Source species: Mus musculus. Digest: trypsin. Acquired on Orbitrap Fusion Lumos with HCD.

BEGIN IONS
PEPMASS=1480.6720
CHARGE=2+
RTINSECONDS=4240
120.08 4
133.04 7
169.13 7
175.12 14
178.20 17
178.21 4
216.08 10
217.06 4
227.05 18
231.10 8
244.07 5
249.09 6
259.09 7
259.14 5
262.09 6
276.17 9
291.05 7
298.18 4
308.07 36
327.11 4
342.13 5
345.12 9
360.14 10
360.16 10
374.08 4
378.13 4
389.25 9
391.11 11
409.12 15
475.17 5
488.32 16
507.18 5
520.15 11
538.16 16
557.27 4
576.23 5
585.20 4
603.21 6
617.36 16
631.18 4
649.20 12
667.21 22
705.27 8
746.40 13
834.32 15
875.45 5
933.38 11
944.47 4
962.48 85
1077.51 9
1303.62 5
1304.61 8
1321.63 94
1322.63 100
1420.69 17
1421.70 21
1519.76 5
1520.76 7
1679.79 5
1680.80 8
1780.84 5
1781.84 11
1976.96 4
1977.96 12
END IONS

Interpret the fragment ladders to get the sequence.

Precursor m/z 1480.6720 at 2+ works out to 2959.329 Da neutral mass.

y ladder as read from the C-terminus, with water plus a proton (19.018) as the base:
y1 175.12: +156.10 = R
y2 276.17: +101.05 = T
y3 389.25: +113.08 = L/I
y4 488.32: +99.07 = V
y5 617.36: +129.04 = E
y6 746.40: +129.04 = E
y7 875.45: +129.05 = E
y8 962.48: +87.03 = S
y9 1077.51: +115.03 = D
y11 1321.63: +244.12 = possibly F + P, or L/I + M (order not shown)
y12 1420.69: +99.06 = V
y13 1519.76: +99.07 = V
y14 1679.79: +160.03 = C(+57.02)
y15 1780.84: +101.05 = T
y17 1976.96: +196.12 = possibly P + V (order not shown)
Going from the last y ion to the whole peptide (MH+): 983.38 = residues left unassigned

Stepping through the b ions from the N-terminus, beginning from a proton (1.007):
b2 308.07: +307.06 = possibly C(+57.02) + M(+15.99) (order not shown)
b3 409.12: +101.05 = T
b4 538.16: +129.04 = E
b5 667.21: +129.05 = E

Joining the ladders at b 667.21 and y 1976.96: 317.17 = residues left unassigned

Putting the steps together: {307.06}TEE{317.17}{196.12}TC[Carbamidomethyl]VV{244.12}DSEEEVLTR. This is not a full sequence. Any L could be I.

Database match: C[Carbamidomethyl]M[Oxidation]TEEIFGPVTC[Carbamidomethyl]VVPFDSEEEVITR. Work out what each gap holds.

- C[Carbamidomethyl]M[Oxidation]: calculated 307.066, observed 307.06
- IFG: calculated 317.174, observed 317.17
- PV: calculated 196.121, observed 196.12
- PF: calculated 244.121, observed 244.12
Whole peptide: calculated 2959.329 Da, measured 2959.329.

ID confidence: 0.99
Ion assignments: 120.08 immonium F, 133.04 a1, 175.12 y1, 231.10 internal TE, 244.07 b2-CH4SO, 249.09 internal M[Oxidation]T, 259.09 internal EE, 259.14 y2-NH3, 262.09 internal TC[Carbamidomethyl], 276.17 y2, 298.18 internal PVT, 308.07 b2, 342.13 internal TEE-H2O, 345.12 b3-CH4SO, 360.14 internal TEE, 360.16 internal PFD, 378.13 internal M[Oxidation]TE, 389.25 y3, 391.11 b3-H2O, 409.12 b3, 475.17 internal SEEE, 488.32 y4, 507.18 internal M[Oxidation]TEE, 520.15 b4-H2O, 538.16 b4, 557.27 internal PVTC[Carbamidomethyl]V, 576.23 internal PFDSE, 603.21 b5-CH4SO, 617.36 y5, 649.20 b5-H2O, 667.21 b5, 705.27 internal PFDSEE, 746.40 y6, 875.45 y7, 944.47 y8-H2O, 962.48 y8, 1077.51 y9, 1303.62 y11-H2O, 1304.61 y11-NH3, 1321.63 y11, 1322.63 y11+i, 1420.69 y12, 1421.70 y12+i, 1519.76 y13, 1520.76 y13+i, 1679.79 y14, 1680.80 y14+i, 1780.84 y15, 1976.96 y17